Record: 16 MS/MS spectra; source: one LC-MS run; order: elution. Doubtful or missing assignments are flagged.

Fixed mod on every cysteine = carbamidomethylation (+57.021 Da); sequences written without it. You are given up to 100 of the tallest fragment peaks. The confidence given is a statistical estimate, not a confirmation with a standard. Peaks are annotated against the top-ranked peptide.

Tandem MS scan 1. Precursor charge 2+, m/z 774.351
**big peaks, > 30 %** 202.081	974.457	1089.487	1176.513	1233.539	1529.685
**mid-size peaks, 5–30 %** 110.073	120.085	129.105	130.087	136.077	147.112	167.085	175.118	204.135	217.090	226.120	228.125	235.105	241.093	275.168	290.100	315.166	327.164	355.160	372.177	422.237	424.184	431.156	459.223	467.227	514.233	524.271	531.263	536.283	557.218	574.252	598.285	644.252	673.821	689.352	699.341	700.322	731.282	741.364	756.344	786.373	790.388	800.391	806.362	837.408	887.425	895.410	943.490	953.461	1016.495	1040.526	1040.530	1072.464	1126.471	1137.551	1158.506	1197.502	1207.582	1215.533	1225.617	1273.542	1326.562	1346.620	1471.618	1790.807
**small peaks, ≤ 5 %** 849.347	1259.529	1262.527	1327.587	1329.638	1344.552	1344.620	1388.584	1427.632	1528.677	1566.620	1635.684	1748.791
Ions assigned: [(147.112, "y1 +K"), (204.135, "y2 +G"), (275.168, "y3 +A"), (422.237, "y4 +F"), (536.283, "y5 +N"), (699.341, "y6 +Y"), (800.391, "y7 +T"), (887.425, "y8 +S"), (974.457, "y9 +S"), (1089.487, "y10 +D"), (1176.513, "y11 +S"), (1233.539, "y12 +G"), (1346.620, "y13 +L"), (673.821, "y13(2+)"), (202.081, "b2 +SN"), (315.166, "b3 +L"), (459.223, "b5 +GS"), (574.252, "b6 +D"), (849.347, "b9 +SST"), (1126.471, "b11 +YN"), (1273.542, "b12 +F"), (1344.552, "b13 +A"), (130.087, "y1-NH3"), (1072.464, "y10-NH3"), (1158.506, "y11-H2O"), (1215.533, "y12-H2O"), (355.160, "b4-NH3"), (557.218, "b6-NH3"), (644.252, "b7-NH3"), (731.282, "b8-NH3"), (1326.562, "b13-H2O"), (290.100, "internal-SDS"), (136.077, "Imm-Y")]
Match: SNLGSDSSTYNFAGK
Probability correct: 0.99
Not ruled out: none
Theoretical neutral mass: 1546.6900 Da; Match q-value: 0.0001

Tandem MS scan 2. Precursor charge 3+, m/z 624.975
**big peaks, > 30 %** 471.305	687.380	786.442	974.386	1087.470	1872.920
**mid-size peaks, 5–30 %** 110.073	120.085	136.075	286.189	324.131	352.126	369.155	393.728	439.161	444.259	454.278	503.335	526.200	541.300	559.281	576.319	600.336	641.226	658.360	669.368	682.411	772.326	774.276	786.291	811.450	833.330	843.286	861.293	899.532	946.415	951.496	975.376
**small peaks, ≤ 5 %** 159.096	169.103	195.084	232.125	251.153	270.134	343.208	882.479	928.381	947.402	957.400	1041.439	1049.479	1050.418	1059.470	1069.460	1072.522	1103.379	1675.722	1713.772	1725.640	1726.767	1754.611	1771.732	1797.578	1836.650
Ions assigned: [(471.305, "y4"), (687.380, "y6 +SE"), (786.442, "y7 +V"), (393.728, "y7(2+)"), (899.532, "y8 +L"), (974.386, "b9"), (1087.470, "b10 +L"), (286.189, "y2-NH3"), (454.278, "y4-NH3"), (669.368, "y6-H2O"), (843.286, "b8-H2O"), (1069.460, "b10-H2O"), (1059.470, "a10"), (1872.920, "precursor"), (324.131, "internal-GHE"), (439.161, "internal-DGHE"), (110.073, "Imm-H"), (136.075, "Imm-Y")]
Match: SDGHEDYGLLVSEPARK
Probability correct: 0.90
Not ruled out: none
Theoretical neutral mass: 1871.9014 Da; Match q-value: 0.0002

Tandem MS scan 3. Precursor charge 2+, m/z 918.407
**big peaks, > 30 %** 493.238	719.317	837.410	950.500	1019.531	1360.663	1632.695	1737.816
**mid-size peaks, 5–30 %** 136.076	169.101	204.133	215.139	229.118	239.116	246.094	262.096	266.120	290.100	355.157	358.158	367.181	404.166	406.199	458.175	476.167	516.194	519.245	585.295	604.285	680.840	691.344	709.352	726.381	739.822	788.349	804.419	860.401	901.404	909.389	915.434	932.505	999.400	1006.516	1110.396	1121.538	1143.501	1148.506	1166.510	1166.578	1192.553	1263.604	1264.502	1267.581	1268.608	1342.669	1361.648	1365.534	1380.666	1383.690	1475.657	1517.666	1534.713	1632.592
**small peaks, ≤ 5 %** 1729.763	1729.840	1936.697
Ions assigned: [(204.133, "y2 +GK"), (406.199, "y4 +SD"), (719.317, "y7 +PES"), (999.400, "y9 +IS[+79.9663]"), (1264.502, "y11 +HQ"), (739.822, "y13(2+) +IT"), (229.118, "b2 +DI"), (358.158, "b3 +E"), (709.352, "b6 +ITH"), (837.410, "b7 +Q"), (950.500, "b8 +I"), (1517.666, "b13"), (1632.695, "b14 +D"), (788.349, "y8-H3PO4"), (1267.581, "y12-H3PO4"), (1380.666, "y13-H3PO4"), (691.344, "b6-H2O"), (1019.531, "b9-H3PO4"), (1534.713, "b14-H3PO4"), (909.389, "precursor-H2O(2+)"), (290.100, "internal-SSD"), (516.194, "internal-PESSD")]
Match: DIEITHQIS[+79.9663]PESSDGK
Probability correct: 0.98
Not ruled out: none
Theoretical neutral mass: 1834.7986 Da

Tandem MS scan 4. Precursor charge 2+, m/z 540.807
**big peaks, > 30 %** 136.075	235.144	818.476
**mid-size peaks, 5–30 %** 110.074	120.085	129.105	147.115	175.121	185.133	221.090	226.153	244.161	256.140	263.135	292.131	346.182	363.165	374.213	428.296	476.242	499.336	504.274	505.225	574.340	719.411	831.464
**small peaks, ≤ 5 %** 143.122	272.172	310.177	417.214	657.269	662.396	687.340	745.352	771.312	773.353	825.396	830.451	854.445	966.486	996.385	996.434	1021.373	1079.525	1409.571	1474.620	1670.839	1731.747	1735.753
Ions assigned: [(147.115, "y1 +K"), (244.161, "y2 +P"), (662.396, "y6"), (719.411, "y7 +G"), (818.476, "y8 +V"), (263.135, "b2 +YV"), (235.144, "a2"), (221.090, "internal-GY"), (292.131, "internal-GYA"), (136.075, "Imm-Y")]
Match: YVVGYALAPK
Probability correct: 0.99
Not ruled out: none
Theoretical neutral mass: 1079.6015 Da; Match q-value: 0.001

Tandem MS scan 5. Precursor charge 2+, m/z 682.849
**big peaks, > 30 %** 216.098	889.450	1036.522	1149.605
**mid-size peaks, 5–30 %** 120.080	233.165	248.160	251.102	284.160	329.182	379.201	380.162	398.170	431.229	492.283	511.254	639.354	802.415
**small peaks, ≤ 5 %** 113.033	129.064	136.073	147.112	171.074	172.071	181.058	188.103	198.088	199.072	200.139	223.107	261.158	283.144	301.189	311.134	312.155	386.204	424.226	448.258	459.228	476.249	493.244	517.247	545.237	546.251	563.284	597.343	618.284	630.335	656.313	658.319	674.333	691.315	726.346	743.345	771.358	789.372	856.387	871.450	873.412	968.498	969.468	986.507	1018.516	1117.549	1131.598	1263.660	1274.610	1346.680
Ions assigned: [(147.112, "y1 +K"), (248.160, "y2 +T"), (379.201, "y3 +M"), (492.283, "y4 +L"), (639.354, "y5 +F"), (802.415, "y6 +Y"), (889.450, "y7 +S"), (1036.522, "y8 +F"), (1149.605, "y9 +I"), (1263.660, "y10 +N"), (216.098, "b2 +TN"), (329.182, "b3 +I"), (476.249, "b4 +F"), (563.284, "b5 +S"), (726.346, "b6 +Y"), (873.412, "b7 +F"), (986.507, "b8 +L"), (1117.549, "b9 +M"), (871.450, "y7-H2O"), (1018.516, "y8-H2O"), (1131.598, "y9-H2O"), (198.088, "b2-H2O"), (199.072, "b2-NH3"), (312.155, "b3-NH3"), (459.228, "b4-NH3"), (546.251, "b5-NH3"), (856.387, "b7-NH3"), (968.498, "b8-H2O"), (969.468, "b8-NH3"), (188.103, "a2"), (301.189, "a3"), (448.258, "a4"), (674.333, "precursor-NH3(2+)"), (223.107, "internal-SY-CO"), (233.165, "internal-IF-CO"), (251.102, "internal-SY"), (261.158, "internal-IF"), (380.162, "internal-FSY-H2O"), (398.170, "internal-FSY"), (424.226, "internal-YFL"), (493.244, "internal-FLMT"), (511.254, "internal-IFSY"), (545.237, "internal-FSYF"), (120.080, "Imm-F"), (136.073, "Imm-Y")]
Match: TNIFSYFLMTK
Probability correct: 0.99
Not ruled out: none
Theoretical neutral mass: 1363.6846 Da; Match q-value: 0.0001

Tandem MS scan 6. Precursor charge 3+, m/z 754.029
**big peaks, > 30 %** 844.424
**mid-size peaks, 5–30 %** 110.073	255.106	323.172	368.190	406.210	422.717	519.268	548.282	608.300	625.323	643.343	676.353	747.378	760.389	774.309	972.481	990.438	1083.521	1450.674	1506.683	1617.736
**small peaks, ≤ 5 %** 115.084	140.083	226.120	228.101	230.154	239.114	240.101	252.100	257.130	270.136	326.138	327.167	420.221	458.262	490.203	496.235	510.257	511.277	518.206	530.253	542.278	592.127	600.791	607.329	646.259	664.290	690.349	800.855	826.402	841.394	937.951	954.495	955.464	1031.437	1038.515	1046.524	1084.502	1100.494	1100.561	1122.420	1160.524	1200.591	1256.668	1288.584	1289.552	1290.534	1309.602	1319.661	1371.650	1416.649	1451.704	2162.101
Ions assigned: [(406.210, "y4"), (690.349, "y7 +GNI"), (747.378, "y8 +G"), (844.424, "y9 +P"), (422.717, "y9(2+)"), (972.481, "y10 +Q"), (1100.561, "y11 +Q"), (1617.736, "y16"), (937.951, "y19(2+) +SGI"), (530.253, "b6"), (643.343, "b7 +I"), (1160.524, "b12"), (1288.584, "b13 +Q"), (1416.649, "b14 +Q"), (826.402, "y9-H2O"), (955.464, "y10-NH3"), (1083.521, "y11-NH3"), (760.389, "y16-H3PO4(2+)"), (800.855, "y16-NH3(2+)"), (255.106, "b3-H2O"), (368.190, "b4-H2O"), (625.323, "b7-H2O"), (226.120, "internal-QP"), (646.259, "internal-PS[+79.9663]PGVQ")]
Match: NASLSGIPS[+79.9663]PGVQQPGGNISGSR
Probability correct: 0.90
Not ruled out: none
Theoretical neutral mass: 2259.0645 Da; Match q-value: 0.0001

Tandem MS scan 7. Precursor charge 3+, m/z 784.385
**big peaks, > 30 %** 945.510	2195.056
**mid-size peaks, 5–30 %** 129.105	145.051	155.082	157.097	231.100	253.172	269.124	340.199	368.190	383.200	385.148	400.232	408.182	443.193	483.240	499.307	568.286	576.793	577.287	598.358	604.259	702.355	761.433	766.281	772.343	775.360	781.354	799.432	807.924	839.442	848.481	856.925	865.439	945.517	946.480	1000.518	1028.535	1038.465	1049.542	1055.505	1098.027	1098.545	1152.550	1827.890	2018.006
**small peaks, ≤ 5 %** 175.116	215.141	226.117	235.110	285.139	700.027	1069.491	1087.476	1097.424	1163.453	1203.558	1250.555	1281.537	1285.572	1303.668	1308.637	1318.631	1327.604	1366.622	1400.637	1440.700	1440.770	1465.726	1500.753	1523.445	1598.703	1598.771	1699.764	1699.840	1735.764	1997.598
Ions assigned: [(175.116, "y1 +R"), (400.232, "y3 +PQ"), (499.307, "y4 +V"), (598.358, "y5 +V"), (761.433, "y6 +Y"), (945.517, "y8 +PS"), (856.925, "y14(2+)"), (1827.890, "y15 +D"), (2195.056, "y19"), (1098.027, "y19(2+)"), (157.097, "b2 +GV"), (839.442, "b9"), (383.200, "y3-NH3"), (1028.535, "y9-H3PO4"), (807.924, "y14-H3PO4(2+)"), (865.439, "y15-H3PO4(2+)"), (1000.518, "y18-H3PO4(2+)"), (408.182, "b5-NH3"), (1308.637, "b13-H3PO4"), (1735.764, "b16-H2O"), (269.124, "internal-PGN")]
Match: GVPGNVDSLRTET[+79.9663]PSYVVPQR
Probability correct: 0.90
Not ruled out: GVPGNVDS[+79.9663]LRTETPSYVVPQR (prob. 0.05)
Theoretical neutral mass: 2350.1318 Da

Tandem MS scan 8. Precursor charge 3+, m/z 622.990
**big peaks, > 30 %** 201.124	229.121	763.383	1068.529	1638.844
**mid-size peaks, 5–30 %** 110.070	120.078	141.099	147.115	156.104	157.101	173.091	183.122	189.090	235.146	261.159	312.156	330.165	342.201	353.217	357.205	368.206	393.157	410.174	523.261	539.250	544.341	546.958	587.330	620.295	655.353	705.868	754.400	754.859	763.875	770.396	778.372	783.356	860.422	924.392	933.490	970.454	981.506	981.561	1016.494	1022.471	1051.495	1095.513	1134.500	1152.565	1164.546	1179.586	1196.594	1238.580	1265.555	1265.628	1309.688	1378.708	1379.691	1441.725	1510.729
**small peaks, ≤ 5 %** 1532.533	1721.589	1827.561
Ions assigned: [(147.115, "y1 +K"), (261.159, "y2 +N"), (544.341, "y5 +GLL"), (981.506, "y9"), (1068.529, "y10 +S"), (1196.594, "y11 +Q"), (1309.688, "y12 +L"), (655.353, "y12(2+)"), (705.868, "y13(2+) +T"), (763.383, "y14(2+) +D"), (1638.844, "y15 +I"), (229.121, "b2 +DI"), (342.201, "b3 +I"), (770.396, "y7-NH3"), (1179.586, "y11-NH3"), (754.859, "y14-NH3(2+)"), (201.124, "a2"), (312.156, "internal-IDT-H2O"), (330.165, "internal-IDT"), (110.070, "Imm-H")]
Match: DIIDTLQSGHQDGLLNK
Probability correct: 0.99
Not ruled out: none
Theoretical neutral mass: 1865.9483 Da; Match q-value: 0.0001

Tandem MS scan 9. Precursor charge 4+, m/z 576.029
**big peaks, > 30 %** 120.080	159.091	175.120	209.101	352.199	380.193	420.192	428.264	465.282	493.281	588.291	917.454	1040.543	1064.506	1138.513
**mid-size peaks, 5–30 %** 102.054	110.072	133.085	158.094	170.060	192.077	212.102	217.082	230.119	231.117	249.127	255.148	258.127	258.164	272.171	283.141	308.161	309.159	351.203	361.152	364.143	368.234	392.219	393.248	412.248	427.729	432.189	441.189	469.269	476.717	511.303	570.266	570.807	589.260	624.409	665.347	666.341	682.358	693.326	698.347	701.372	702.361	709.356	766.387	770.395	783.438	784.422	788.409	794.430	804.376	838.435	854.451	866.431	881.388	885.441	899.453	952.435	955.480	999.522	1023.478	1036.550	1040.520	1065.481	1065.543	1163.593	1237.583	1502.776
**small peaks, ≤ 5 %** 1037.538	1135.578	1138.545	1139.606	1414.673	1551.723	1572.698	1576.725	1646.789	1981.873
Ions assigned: [(175.120, "y1 +R"), (428.264, "y3 +PR"), (881.388, "y7"), (952.435, "y8 +A"), (476.717, "y8(2+)"), (1138.513, "y9 +W"), (1237.583, "y10 +V"), (698.347, "y19(3+)"), (209.101, "b2 +AH"), (420.192, "b5 +PGG"), (588.291, "b7 +PA"), (701.372, "b8 +L"), (788.409, "b9 +S"), (917.454, "b10 +E"), (1064.506, "b11 +F"), (1163.593, "b12 +V"), (158.094, "y1-NH3"), (511.303, "y4-H3PO4"), (392.219, "y7-H3PO4(2+)"), (432.189, "y7-H2O(2+)"), (854.451, "y8-H3PO4"), (427.729, "y8-H3PO4(2+)"), (1040.543, "y9-H3PO4"), (1139.606, "y10-H3PO4"), (1502.776, "y13-H3PO4"), (770.395, "b9-H2O"), (899.453, "b10-H2O"), (666.341, "b13-H2O(2+)"), (212.102, "internal-PGG"), (217.082, "internal-SE"), (283.141, "internal-GGPA"), (380.193, "internal-PGGPA"), (102.054, "Imm-E"), (110.072, "Imm-H"), (120.080, "Imm-F"), (159.091, "Imm-W")]
Match: AHPGGPALSEFVWATGNT[+79.9663]PRR
Probability correct: 0.75
Not ruled out: AHPGGPALSEFVWAT[+79.9663]GNTPRR (prob. 0.25)

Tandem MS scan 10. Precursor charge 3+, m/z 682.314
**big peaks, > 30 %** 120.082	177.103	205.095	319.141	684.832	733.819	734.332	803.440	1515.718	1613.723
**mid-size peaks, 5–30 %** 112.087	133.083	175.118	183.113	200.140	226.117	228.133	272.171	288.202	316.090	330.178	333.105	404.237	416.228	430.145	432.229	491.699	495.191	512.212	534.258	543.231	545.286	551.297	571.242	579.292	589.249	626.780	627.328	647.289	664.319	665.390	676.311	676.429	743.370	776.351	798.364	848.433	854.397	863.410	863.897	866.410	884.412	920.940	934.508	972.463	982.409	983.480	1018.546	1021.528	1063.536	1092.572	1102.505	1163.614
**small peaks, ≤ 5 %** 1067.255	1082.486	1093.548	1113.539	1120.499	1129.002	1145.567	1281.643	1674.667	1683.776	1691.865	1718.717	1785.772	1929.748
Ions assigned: [(175.118, "y1 +R"), (416.228, "y4 +GPS"), (982.409, "y10"), (491.699, "y10(2+)"), (626.780, "y12(2+) +NR"), (676.311, "y13(2+) +V"), (733.819, "y14(2+) +D"), (1613.723, "y15 +F"), (863.897, "y16(2+) +L"), (205.095, "b2 +GF"), (319.141, "b3 +N"), (432.229, "b4 +L"), (579.292, "b5 +F"), (1063.536, "b9"), (884.412, "y10-H3PO4"), (1120.499, "y11-H2O"), (627.328, "y13-H3PO4(2+)"), (684.832, "y14-H3PO4(2+)"), (1515.718, "y15-H3PO4"), (798.364, "y15-H2O(2+)"), (776.351, "b7-NH3"), (177.103, "a2"), (551.297, "a5"), (200.140, "internal-NL-CO"), (226.117, "internal-AGP"), (228.133, "internal-NL"), (112.087, "Imm-R-NH3"), (120.082, "Imm-F")]
Match: GFNLFDVNRPSSS[+79.9663]GAGPSR
Probability correct: 0.55
Not ruled out: GFNLFDVNRPSS[+79.9663]SGAGPSR (prob. 0.35); GFNLFDVNRPS[+79.9663]SSGAGPSR (prob. 0.10)

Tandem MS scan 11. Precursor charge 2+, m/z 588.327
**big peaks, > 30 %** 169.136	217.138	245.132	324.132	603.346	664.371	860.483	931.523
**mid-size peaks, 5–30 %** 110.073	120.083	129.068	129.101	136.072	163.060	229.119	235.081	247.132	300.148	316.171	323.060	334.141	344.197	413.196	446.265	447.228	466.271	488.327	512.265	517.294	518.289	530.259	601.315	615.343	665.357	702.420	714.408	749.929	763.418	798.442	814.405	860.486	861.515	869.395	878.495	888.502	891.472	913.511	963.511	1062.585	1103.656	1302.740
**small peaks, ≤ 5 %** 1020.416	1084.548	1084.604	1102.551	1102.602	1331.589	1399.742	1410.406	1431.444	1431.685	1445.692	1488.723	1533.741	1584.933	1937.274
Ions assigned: [(446.265, "y4"), (517.294, "y5 +A"), (664.371, "y6 +F"), (860.486, "y8 +PV"), (931.523, "y9 +A"), (466.271, "y9(2+)"), (1062.585, "y10 +M"), (245.132, "b2 +IM"), (316.171, "b3 +A"), (913.511, "y9-H2O"), (217.138, "a2"), (334.141, "internal-FAD"), (344.197, "internal-PVF"), (447.228, "internal-FADL"), (120.083, "Imm-F")]
Match: IMAPVFADLAK
Probability correct: 0.99
Not ruled out: none
Theoretical neutral mass: 1174.6420 Da; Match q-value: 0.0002

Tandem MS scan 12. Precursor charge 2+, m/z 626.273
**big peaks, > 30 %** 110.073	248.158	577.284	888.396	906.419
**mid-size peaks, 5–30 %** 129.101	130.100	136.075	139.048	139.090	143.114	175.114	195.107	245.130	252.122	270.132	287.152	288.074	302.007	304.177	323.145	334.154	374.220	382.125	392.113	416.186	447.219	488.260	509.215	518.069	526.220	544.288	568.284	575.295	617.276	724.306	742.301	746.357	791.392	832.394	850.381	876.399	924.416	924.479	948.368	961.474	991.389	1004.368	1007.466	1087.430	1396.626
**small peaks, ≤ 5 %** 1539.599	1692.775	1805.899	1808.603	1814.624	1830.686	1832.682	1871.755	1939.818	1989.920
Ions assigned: [(248.158, "y2 +TK"), (948.368, "y8"), (304.177, "b2 +FR"), (488.260, "b4 +PS"), (575.295, "b5 +S"), (742.301, "b6 +S[+79.9663]"), (1004.368, "b8 +FD"), (129.101, "y1-H2O"), (850.381, "y8-H3PO4"), (287.152, "b2-NH3"), (791.392, "b7-H3PO4"), (906.419, "b8-H3PO4"), (1007.466, "b9-H3PO4"), (1087.430, "b9-H2O"), (577.284, "precursor-H3PO4(2+)"), (617.276, "precursor-H2O(2+)")]
Match: FRPSSS[+79.9663]FDTK
Probability correct: 0.85
Not ruled out: FRPSS[+79.9663]SFDTK (prob. 0.15)
Theoretical neutral mass: 1250.5333 Da; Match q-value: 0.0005

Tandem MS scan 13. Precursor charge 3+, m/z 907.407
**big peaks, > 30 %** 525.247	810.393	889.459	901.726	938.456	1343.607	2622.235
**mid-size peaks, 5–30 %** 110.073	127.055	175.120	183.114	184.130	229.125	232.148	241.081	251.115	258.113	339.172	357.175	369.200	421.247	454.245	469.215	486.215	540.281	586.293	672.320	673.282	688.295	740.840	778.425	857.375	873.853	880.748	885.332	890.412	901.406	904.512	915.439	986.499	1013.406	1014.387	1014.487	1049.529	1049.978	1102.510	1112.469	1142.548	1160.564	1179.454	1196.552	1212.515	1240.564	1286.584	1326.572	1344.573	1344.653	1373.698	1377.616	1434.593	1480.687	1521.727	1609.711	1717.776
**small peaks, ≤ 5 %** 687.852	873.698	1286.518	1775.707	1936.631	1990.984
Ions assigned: [(175.120, "y1 +R"), (369.200, "y3 +HG"), (810.393, "y7"), (938.456, "y9 +GA"), (1286.584, "y12 +GQY"), (1343.607, "y13 +G"), (672.320, "y13(2+)"), (1480.687, "y14 +H"), (740.840, "y14(2+)"), (1013.406, "b8"), (1112.469, "b9 +V"), (1377.616, "b11 +QH"), (1434.593, "b12 +G"), (1326.572, "y13-NH3"), (525.247, "b5-H3PO4"), (688.295, "b6-H3PO4"), (915.439, "b8-H3PO4"), (1014.487, "b9-H3PO4"), (1142.548, "b10-H3PO4"), (1521.727, "b14-H3PO4"), (901.406, "precursor-H2O(3+)"), (901.726, "precursor-NH3(3+)"), (110.073, "Imm-H")]
Match: [+42.0106]-AERGS[+79.9663]YVQVQHGGQYGAGQQQHGR
Probability correct: 0.99
Not ruled out: none
Theoretical neutral mass: 2719.2001 Da; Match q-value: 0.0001

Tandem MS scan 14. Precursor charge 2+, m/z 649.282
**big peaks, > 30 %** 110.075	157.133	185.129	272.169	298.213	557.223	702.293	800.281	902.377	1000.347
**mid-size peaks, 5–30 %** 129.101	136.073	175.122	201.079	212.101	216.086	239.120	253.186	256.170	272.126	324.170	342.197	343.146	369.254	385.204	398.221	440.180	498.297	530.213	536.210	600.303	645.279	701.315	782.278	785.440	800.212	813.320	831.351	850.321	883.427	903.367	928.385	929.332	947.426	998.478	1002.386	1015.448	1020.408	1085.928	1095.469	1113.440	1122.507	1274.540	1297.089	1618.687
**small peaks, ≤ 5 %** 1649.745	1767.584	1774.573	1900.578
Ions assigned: [(175.122, "y1 +R"), (272.169, "y2 +P"), (800.281, "y7"), (929.332, "y8 +E"), (1000.347, "y9 +A"), (1113.440, "y10 +I"), (557.223, "y10(2+)"), (185.129, "b2 +AL"), (298.213, "b3 +I"), (369.254, "b4 +A"), (498.297, "b5 +E"), (398.221, "y4-H3PO4"), (645.279, "y6-H3PO4"), (702.293, "y7-H3PO4"), (782.278, "y7-H2O"), (831.351, "y8-H3PO4"), (902.377, "y9-H3PO4"), (1015.448, "y10-H3PO4"), (157.133, "a2"), (600.303, "precursor-H3PO4(2+)")]
Match: ALIAEGSCGS[+79.9663]PR
Probability correct: 0.98
Not ruled out: none
Theoretical neutral mass: 1296.5534 Da

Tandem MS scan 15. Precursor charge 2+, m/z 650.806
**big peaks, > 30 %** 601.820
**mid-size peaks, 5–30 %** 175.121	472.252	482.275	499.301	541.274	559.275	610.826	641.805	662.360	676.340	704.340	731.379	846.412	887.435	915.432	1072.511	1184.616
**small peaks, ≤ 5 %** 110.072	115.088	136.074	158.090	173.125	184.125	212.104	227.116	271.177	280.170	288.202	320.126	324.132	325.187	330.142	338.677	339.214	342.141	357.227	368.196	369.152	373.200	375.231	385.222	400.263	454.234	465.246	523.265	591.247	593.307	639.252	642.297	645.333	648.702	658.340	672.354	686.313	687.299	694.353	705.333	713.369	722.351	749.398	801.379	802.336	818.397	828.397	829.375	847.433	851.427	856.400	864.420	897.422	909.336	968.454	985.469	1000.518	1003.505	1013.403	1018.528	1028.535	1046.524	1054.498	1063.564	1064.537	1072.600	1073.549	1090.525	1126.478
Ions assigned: [(175.121, "y1 +R"), (288.202, "y2 +L"), (499.301, "y4 +PN"), (662.360, "y5 +Y"), (829.375, "y6 +S[+79.9663]"), (357.227, "b3 +ISR"), (472.252, "b4 +D"), (639.252, "b5 +S[+79.9663]"), (320.126, "b5(2+)"), (1013.403, "b8 +YPN"), (1126.478, "b9 +L"), (158.090, "y1-NH3"), (271.177, "y2-NH3"), (385.222, "y3-NH3"), (482.275, "y4-NH3"), (645.333, "y5-NH3"), (731.379, "y6-H3PO4"), (846.412, "y7-H3PO4"), (339.214, "b3-H2O"), (454.234, "b4-H2O"), (541.274, "b5-H3PO4"), (704.340, "b6-H3PO4"), (801.379, "b7-H3PO4"), (915.432, "b8-H3PO4"), (1028.535, "b9-H3PO4"), (601.820, "precursor-H3PO4(2+)"), (641.805, "precursor-H2O(2+)"), (642.297, "precursor-NH3(2+)"), (212.104, "internal-PN"), (325.187, "internal-PNL"), (136.074, "Imm-Y")]
Match: ISRDS[+79.9663]YPNLR
Probability correct: 0.90
Not ruled out: IS[+79.9663]RDSYPNLR (prob. 0.10)
Theoretical neutral mass: 1299.5973 Da; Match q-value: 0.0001

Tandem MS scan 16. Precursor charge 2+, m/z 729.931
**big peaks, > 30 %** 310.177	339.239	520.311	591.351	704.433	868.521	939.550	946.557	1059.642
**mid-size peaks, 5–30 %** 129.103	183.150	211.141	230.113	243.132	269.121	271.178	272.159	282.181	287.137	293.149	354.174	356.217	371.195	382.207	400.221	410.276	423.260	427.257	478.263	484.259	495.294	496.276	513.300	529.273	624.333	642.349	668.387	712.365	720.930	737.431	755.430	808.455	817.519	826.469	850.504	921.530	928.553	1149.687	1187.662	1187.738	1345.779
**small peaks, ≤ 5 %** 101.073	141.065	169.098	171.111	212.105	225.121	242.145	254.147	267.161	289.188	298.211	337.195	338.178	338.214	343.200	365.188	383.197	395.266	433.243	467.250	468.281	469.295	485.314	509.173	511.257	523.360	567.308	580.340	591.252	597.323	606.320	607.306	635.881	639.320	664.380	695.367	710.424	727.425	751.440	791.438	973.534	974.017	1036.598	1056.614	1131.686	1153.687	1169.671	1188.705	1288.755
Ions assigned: [(310.177, "y2 +KY"), (423.260, "y3 +I"), (520.311, "y4 +P"), (591.351, "y5 +A"), (704.433, "y6 +L"), (817.519, "y7 +I"), (946.557, "y8 +E"), (1059.642, "y9 +L"), (1288.755, "y11 +TQ"), (1345.779, "y12 +G"), (171.111, "b2 +LG"), (272.159, "b3 +T"), (400.221, "b4 +Q"), (513.300, "b5 +L"), (642.349, "b6 +E"), (755.430, "b7 +I"), (868.521, "b8 +L"), (939.550, "b9 +A"), (1036.598, "b10 +P"), (1149.687, "b11 +I"), (293.149, "y2-NH3"), (928.553, "y8-H2O"), (1169.671, "y10-H2O"), (635.881, "y11-H2O(2+)"), (664.380, "y12-H2O(2+)"), (254.147, "b3-H2O"), (382.207, "b4-H2O"), (383.197, "b4-NH3"), (495.294, "b5-H2O"), (496.276, "b5-NH3"), (624.333, "b6-H2O"), (737.431, "b7-H2O"), (850.504, "b8-H2O"), (921.530, "b9-H2O"), (1131.686, "b11-H2O"), (720.930, "precursor-H2O(2+)"), (169.098, "internal-AP"), (225.121, "internal-LE-H2O"), (230.113, "internal-TQ"), (243.132, "internal-LE"), (282.181, "internal-LAP"), (287.137, "internal-GTQ"), (298.211, "internal-ILA"), (339.239, "internal-PIK"), (343.200, "internal-TQL"), (356.217, "internal-LEI"), (371.195, "internal-QLE"), (395.266, "internal-ILAP"), (410.276, "internal-APIK"), (427.257, "internal-EILA")]
Match: LGTQLEILAPIKY
Probability correct: 0.99
Not ruled out: none
Theoretical neutral mass: 1457.8494 Da; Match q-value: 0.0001

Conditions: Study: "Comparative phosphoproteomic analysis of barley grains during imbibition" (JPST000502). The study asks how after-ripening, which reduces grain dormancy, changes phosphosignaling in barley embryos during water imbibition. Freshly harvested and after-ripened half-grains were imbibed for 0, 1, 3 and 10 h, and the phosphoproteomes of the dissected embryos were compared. Recorded for this sample: organism: Hordeum vulgare; strain: Golden Promise; material: embryo; extract: phosphopeptide enrichment (HAMMOC, titania). Enzymatic digestion was performed using trypsin. Instrument: TripleTOF 5600.